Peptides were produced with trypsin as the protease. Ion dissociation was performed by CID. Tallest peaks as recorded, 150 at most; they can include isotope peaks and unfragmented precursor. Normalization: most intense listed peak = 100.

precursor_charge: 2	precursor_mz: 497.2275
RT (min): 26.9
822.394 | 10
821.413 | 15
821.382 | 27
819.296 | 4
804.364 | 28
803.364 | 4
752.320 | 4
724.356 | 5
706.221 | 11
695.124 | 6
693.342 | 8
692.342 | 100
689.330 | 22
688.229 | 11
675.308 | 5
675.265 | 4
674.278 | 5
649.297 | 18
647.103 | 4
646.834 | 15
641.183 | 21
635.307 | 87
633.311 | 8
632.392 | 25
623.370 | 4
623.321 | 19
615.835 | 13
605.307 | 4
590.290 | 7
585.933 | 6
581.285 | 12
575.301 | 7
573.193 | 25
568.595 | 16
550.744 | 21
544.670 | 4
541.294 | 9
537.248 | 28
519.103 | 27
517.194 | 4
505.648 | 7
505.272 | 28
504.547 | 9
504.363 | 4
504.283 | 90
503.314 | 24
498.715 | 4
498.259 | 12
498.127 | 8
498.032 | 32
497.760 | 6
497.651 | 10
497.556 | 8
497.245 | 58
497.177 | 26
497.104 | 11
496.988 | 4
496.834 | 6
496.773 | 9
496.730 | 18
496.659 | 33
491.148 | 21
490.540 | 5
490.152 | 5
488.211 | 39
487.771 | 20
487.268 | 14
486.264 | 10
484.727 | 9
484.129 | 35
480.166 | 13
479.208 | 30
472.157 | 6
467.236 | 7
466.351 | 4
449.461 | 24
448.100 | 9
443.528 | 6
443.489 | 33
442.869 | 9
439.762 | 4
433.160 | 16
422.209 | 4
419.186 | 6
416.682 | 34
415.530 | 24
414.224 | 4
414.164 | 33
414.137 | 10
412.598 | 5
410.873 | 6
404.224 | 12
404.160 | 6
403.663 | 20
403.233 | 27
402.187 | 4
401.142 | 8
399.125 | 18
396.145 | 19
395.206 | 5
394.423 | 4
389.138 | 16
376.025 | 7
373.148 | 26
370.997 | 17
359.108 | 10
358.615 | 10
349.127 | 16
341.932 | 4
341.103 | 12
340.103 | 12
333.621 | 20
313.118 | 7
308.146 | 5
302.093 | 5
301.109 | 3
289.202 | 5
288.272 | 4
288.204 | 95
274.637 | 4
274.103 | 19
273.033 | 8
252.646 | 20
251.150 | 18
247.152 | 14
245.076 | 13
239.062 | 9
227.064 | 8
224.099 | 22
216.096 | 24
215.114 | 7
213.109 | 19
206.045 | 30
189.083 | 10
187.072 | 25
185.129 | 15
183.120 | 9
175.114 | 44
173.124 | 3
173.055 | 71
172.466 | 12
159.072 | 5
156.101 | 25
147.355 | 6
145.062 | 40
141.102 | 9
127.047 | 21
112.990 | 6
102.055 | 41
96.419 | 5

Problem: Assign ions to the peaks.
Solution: 102.055 imm E, 145.062 a2, 173.055 b2, 252.646 y4^2+, 274.103 a3, 288.204 y2, 341.103 b4-H2O, 402.187 y7-H2O^2+, 403.233 y3, 472.157 b5-H2O, 486.264 y4-H2O, 488.211 precursor-H2O^2+, 490.152 b5, 504.283 y4, 573.193 b6-H2O, 635.307 y5, 675.308 y6-NH3, 688.229 b7-H2O, 692.342 y6, 693.342 y6 M+1, 706.221 b7, 803.364 y7-H2O, 804.364 y7-NH3, 821.382 y7

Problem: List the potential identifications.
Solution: GDEGMTDLR, probability 90%

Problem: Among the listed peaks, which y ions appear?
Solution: y2, y3, y4, y5, y6 and y7.

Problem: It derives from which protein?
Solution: ATP:cob(I)alamin adenosyltransferase (HFX_2398, I3R773), residues 8 to 16.